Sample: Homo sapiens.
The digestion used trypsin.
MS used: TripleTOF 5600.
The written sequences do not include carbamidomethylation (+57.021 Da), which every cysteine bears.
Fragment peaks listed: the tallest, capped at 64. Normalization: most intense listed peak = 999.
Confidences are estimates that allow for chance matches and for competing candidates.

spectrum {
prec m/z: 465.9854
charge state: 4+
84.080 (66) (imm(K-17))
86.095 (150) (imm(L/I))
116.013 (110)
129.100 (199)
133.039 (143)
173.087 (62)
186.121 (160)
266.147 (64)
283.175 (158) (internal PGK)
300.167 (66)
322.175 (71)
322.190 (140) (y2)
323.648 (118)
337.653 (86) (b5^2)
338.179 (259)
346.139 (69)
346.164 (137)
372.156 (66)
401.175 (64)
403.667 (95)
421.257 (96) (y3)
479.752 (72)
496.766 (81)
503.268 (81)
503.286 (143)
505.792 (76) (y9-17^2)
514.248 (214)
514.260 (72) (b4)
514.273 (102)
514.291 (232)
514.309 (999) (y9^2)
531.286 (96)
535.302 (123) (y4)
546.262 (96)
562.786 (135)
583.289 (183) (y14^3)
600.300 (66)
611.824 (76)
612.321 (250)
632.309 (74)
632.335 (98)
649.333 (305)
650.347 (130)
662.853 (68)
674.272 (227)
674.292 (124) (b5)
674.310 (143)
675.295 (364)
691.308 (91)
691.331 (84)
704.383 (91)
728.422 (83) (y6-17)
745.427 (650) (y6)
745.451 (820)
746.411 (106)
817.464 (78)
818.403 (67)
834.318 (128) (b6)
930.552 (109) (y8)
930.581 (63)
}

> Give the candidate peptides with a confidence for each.
IREDCCPGKPLNVFR, 0.99

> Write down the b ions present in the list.
b4, b5 and b6.